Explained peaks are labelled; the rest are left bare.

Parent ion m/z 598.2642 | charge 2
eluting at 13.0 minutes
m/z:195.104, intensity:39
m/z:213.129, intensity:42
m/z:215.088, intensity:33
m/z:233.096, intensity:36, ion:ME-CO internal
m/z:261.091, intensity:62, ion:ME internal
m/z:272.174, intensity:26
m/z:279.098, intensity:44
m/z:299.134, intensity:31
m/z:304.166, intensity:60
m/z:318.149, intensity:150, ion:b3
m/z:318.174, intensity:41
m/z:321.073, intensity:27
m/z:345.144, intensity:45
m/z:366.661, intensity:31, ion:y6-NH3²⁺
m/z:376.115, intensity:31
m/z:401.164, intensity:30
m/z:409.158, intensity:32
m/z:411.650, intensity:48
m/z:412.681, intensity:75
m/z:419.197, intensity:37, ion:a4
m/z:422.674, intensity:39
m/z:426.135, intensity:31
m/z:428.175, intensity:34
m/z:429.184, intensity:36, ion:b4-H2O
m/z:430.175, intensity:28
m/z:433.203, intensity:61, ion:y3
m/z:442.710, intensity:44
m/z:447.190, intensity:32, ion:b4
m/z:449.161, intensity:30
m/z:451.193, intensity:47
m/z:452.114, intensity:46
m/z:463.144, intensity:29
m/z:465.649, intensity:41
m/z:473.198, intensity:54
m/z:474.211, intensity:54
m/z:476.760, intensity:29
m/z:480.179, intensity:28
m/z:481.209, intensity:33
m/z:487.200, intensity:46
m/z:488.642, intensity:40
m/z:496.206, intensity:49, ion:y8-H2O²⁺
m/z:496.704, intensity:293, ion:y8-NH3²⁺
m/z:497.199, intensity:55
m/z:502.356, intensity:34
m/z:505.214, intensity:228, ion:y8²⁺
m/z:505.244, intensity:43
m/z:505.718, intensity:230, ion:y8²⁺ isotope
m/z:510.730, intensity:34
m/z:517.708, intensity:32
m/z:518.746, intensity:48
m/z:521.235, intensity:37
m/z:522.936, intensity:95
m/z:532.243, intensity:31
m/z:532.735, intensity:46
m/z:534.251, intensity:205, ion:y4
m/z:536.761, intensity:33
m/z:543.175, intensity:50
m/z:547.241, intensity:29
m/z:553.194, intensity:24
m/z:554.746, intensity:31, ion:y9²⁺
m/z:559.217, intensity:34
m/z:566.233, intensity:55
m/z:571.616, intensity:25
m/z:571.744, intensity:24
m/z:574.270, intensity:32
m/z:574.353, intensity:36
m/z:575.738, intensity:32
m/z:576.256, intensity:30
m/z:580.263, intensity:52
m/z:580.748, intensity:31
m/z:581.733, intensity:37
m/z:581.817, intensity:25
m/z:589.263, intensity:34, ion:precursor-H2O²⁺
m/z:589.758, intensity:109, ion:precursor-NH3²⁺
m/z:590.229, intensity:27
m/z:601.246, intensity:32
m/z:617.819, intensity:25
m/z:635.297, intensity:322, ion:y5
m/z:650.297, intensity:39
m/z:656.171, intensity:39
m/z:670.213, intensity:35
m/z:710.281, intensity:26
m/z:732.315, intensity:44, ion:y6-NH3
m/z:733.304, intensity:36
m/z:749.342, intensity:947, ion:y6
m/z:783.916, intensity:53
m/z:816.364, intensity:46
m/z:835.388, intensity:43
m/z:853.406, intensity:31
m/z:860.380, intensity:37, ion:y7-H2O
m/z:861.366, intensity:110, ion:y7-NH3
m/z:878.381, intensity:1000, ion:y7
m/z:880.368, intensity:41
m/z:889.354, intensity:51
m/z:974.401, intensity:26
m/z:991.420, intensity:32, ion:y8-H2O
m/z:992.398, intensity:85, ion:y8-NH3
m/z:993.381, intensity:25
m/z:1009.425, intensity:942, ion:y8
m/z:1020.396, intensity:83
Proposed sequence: SVMENTTEER
Est. probability: 99%
Could also be: nothing close
Molecular formula: C46H78N14O21S; Calculated mass: 1194.5187 Da; Error: -4.0 ppm; Bonds covered: 7 of 9; Observed mass: 1194.514 Da; Order not fixed by the main ion series: E8-R10

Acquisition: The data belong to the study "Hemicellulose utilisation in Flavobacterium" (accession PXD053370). The sample analysed here came from Flavobacterium sp. F52. Conditions of this sample: material: whole cells; medium: minimal A medium with glucose. Digestion enzyme: trypsin. Note that the instrument was Orbitrap Fusion.